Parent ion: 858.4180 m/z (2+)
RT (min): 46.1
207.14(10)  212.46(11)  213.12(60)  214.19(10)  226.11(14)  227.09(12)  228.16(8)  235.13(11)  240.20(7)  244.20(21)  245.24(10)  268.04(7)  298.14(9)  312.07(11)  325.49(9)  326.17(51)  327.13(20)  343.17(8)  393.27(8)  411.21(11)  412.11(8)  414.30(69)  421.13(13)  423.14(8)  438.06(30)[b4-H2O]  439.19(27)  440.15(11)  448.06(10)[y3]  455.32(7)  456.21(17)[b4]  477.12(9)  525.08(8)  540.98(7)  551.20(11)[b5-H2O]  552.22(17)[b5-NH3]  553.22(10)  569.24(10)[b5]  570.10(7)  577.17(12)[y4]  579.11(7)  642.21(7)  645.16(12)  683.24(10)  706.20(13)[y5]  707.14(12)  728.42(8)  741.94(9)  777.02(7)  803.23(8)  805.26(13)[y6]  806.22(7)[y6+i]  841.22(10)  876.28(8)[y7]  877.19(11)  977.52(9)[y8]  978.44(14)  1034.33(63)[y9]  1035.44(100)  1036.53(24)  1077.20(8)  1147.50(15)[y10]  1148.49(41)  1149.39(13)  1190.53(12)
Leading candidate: ENPDLIGTAVEEC(cam)LR
Probability: 0.99
Modified residues: carbamidomethylation on C13; Formula: C71H118N20O27S; Theoretical neutral mass: 1714.8196 Da; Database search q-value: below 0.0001; Protein match: Biotin biosynthesis cytochrome P450 (bioI, P53554); Protein positions: 263-277; Taxon: Bacillus subtilis; Precursor neutral mass: 1714.821 Da; Order not shown by the fragments: E1-D4, C13-R15

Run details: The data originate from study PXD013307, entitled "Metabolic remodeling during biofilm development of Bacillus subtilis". Derived from Bacillus subtilis subsp. subtilis NCIB 3610 = ATCC 6051 = DSM 10. Sample details: strain: NCIB 3610; material: pellicle biofilm cells; time: 32 h. Protein cleavage by trypsin. Method used for fragmentation: HCD. The fragment scans are low resolution (about ±0.5 m/z).